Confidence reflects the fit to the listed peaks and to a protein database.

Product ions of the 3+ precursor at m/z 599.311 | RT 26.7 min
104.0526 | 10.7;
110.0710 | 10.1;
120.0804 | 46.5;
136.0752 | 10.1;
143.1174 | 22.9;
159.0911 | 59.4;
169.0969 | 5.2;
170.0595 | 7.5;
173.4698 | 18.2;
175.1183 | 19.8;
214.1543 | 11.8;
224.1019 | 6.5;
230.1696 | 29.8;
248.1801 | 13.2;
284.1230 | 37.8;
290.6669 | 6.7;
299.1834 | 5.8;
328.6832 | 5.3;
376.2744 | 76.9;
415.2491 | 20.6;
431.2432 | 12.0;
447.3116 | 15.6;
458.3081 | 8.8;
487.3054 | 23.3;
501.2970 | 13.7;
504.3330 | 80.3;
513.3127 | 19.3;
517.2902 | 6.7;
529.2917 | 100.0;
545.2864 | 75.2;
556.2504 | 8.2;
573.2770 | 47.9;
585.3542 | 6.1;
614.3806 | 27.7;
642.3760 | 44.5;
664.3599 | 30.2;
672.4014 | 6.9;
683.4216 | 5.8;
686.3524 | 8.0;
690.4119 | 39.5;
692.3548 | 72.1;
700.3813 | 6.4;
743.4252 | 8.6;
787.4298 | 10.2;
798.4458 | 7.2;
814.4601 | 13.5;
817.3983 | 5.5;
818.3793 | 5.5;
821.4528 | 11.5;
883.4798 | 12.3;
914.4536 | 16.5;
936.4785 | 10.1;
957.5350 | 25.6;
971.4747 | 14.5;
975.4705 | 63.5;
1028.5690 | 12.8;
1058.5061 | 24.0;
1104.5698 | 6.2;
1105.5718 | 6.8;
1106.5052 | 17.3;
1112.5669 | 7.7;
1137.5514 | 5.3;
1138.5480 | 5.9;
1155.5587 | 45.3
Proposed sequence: (tmt)-SNNFPADMWQK(tmt) - 0.99
Modified residues: a TMT 6/10/11-plex tag on the N-terminus and a TMT 6/10/11-plex tag on K11
Molecular formula: C75[13C]8H124N18[15N]2O22S
Backbone bonds with an ion: 8 of 10
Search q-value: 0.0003
Species: Chaetomium thermophilum
Residues whose order the peaks leave open: S1-N2, P5-A6
Peak identities:
104.0526 | 10.7 [M immonium];
110.0710 | 10.1 [unassigned];
120.0804 | 46.5 [F immonium];
136.0752 | 10.1 [unassigned];
143.1174 | 22.9 [unassigned];
159.0911 | 59.4 [W immonium];
169.0969 | 5.2 [internal PA];
170.0595 | 7.5 [unassigned];
173.4698 | 18.2 [unassigned];
175.1183 | 19.8 [unassigned];
214.1543 | 11.8 [unassigned];
224.1019 | 6.5 [unassigned];
230.1696 | 29.8 [cleaved tag];
248.1801 | 13.2 [unassigned];
284.1230 | 37.8 [internal PAD];
290.6669 | 6.7 [unassigned];
299.1834 | 5.8 [unassigned];
328.6832 | 5.3 [unassigned];
376.2744 | 76.9 [y_1];
415.2491 | 20.6 [unassigned];
431.2432 | 12.0 [b_2];
447.3116 | 15.6 [unassigned];
458.3081 | 8.8 [unassigned];
487.3054 | 23.3 [y_2-NH3];
501.2970 | 13.7 [unassigned];
504.3330 | 80.3 [y_2];
513.3127 | 19.3 [unassigned];
517.2902 | 6.7 [a_3];
529.2917 | 100.0 [unassigned];
545.2864 | 75.2 [b_3];
556.2504 | 8.2 [unassigned];
573.2770 | 47.9 [unassigned];
585.3542 | 6.1 [unassigned];
614.3806 | 27.7 [unassigned];
642.3760 | 44.5 [unassigned];
664.3599 | 30.2 [a_4];
672.4014 | 6.9 [y_3-H2O];
683.4216 | 5.8 [unassigned];
686.3524 | 8.0 [unassigned];
690.4119 | 39.5 [y_3];
692.3548 | 72.1 [b_4];
700.3813 | 6.4 [unassigned];
743.4252 | 8.6 [unassigned];
787.4298 | 10.2 [unassigned];
798.4458 | 7.2 [unassigned];
814.4601 | 13.5 [unassigned];
817.3983 | 5.5 [unassigned];
818.3793 | 5.5 [unassigned];
821.4528 | 11.5 [y_4];
883.4798 | 12.3 [unassigned];
914.4536 | 16.5 [unassigned];
936.4785 | 10.1 [y_5];
957.5350 | 25.6 [unassigned];
971.4747 | 14.5 [unassigned];
975.4705 | 63.5 [b_7];
1028.5690 | 12.8 [unassigned];
1058.5061 | 24.0 [unassigned];
1104.5698 | 6.2 [y_7];
1105.5718 | 6.8 [y_7 isotope];
1106.5052 | 17.3 [b_8];
1112.5669 | 7.7 [unassigned];
1137.5514 | 5.3 [unassigned];
1138.5480 | 5.9 [unassigned];
1155.5587 | 45.3 [unassigned]

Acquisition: Species sampled: Thermochaetoides thermophila. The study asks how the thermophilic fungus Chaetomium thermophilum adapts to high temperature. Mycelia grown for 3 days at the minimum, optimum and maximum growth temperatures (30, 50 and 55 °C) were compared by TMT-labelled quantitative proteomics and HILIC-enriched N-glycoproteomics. The sample: strain: CGMCC 3.17990; material: mycelium; medium: CCM medium; time: 3 days growth; temperature: 30, 50 and 55 °C mixed in one TMT set; fraction: 13. Proteins were cut into peptides with trypsin. Acquired on Q Exactive Plus with HCD.